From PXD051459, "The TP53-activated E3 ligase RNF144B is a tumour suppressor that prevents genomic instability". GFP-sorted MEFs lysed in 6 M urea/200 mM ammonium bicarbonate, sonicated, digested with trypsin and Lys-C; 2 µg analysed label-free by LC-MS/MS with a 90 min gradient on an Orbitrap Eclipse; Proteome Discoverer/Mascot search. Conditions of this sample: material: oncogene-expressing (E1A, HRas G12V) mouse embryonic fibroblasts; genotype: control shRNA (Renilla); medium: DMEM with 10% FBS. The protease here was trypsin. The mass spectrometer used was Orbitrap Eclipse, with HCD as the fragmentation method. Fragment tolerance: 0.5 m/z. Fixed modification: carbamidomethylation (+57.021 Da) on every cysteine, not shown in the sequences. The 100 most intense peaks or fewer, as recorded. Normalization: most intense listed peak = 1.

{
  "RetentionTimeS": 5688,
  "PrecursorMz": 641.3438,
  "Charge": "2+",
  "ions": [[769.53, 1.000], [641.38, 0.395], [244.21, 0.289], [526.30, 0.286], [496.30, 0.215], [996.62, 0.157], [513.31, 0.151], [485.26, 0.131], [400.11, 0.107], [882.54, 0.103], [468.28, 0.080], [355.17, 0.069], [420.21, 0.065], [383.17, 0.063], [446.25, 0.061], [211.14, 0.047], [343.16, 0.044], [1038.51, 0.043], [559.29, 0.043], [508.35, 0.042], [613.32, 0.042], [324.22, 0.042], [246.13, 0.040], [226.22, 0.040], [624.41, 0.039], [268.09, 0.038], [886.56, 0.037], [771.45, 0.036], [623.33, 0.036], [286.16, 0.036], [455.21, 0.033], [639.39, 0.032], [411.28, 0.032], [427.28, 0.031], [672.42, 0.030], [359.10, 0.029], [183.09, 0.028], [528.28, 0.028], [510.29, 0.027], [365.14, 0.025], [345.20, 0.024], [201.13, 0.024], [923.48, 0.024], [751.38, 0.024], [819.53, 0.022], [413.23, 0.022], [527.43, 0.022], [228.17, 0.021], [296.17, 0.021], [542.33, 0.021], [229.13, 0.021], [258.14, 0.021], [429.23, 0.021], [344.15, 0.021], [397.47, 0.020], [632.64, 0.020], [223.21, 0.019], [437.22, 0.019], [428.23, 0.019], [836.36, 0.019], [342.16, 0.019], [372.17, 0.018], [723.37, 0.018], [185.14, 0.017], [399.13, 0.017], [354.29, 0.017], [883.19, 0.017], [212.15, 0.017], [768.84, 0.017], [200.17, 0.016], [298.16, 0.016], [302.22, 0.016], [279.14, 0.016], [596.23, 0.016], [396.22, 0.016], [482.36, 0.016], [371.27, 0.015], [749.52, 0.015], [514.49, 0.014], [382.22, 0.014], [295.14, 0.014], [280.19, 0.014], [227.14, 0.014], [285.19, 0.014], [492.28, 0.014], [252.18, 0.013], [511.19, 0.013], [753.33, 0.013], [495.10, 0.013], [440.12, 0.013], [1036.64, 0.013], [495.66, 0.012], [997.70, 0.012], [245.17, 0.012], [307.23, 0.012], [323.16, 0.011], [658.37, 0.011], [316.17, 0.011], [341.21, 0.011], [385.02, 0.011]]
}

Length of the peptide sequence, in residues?
Residues: 12.

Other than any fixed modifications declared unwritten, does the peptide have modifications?
No.

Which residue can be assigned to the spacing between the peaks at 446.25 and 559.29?
Difference 113.04, in line with leucine or isoleucine (L/I) (residue mass 113.08).

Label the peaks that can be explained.
769.53 y7, 244.21 y2, 496.30 b5-NH3, 996.62 y9, 513.31 b5, 485.26 a5, 400.11 b4, 882.54 y8, 383.17 b4-NH3, 446.25 y4, 1038.51 b10, 559.29 y5, 226.22 y2-H2O, 268.09 b3-H2O, 286.16 b3, 672.42 y6, 359.10 y3, 923.48 b9, 751.38 y7-H2O, 819.53 b8-NH3, 542.33 y5-NH3, 258.14 a3, 429.23 y4-NH3, 514.49 b5 13C, 997.70 y9 13C

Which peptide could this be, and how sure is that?
GPMNIPLISDPK
Conf.: highly likely

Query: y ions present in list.
y2, y3, y4, y5, y6, y7, y8 and y9.

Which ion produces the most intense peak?
m/z 769.53 is y7: the last 7 residues (PLISDPK), charge 1+.

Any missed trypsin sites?
Missed sites: 0.

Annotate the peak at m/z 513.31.
Identity of m/z 513.31: b5 - the first 5 residues (GPMNI), charge 1+.